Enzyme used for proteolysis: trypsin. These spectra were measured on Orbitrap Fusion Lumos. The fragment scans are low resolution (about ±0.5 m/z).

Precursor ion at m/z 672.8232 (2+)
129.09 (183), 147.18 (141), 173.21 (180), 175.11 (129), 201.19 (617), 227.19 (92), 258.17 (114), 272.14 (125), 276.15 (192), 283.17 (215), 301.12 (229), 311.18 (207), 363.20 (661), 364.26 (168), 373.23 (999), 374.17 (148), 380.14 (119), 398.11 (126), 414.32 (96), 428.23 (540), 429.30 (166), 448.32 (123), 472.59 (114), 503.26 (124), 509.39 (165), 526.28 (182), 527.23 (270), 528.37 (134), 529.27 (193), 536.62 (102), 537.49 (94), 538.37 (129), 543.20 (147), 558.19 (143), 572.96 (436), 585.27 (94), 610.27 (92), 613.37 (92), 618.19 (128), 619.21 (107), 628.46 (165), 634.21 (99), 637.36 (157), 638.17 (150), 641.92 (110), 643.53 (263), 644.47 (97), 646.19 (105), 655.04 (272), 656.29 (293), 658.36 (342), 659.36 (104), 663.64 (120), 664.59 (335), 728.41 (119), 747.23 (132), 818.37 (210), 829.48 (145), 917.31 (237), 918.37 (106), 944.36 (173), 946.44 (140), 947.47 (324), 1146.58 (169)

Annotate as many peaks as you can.
175.11 → y1+
428.23 → y4+
543.20 → y5+
728.41 → y7+
829.48 → y8+
944.36 → y9+
572.96 → y11++
637.36 → y12++
201.19 → b2+
272.14 → b3+
917.31 → b9+
526.28 → y5-NH3+
656.29 → b7-H2O+
173.21 → a2+
373.23 → a4+
663.64 → prec-H2O++
664.59 → prec-NH3++
429.30 → y4+ isotope
918.37 → b9+ isotope

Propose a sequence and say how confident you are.
#1 AEAEDTGKDPVGR: 99%

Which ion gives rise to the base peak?
The ion observed at m/z 373.23 is a4+. It represents the first 4 residues (AEAE), charge 1+, minus CO.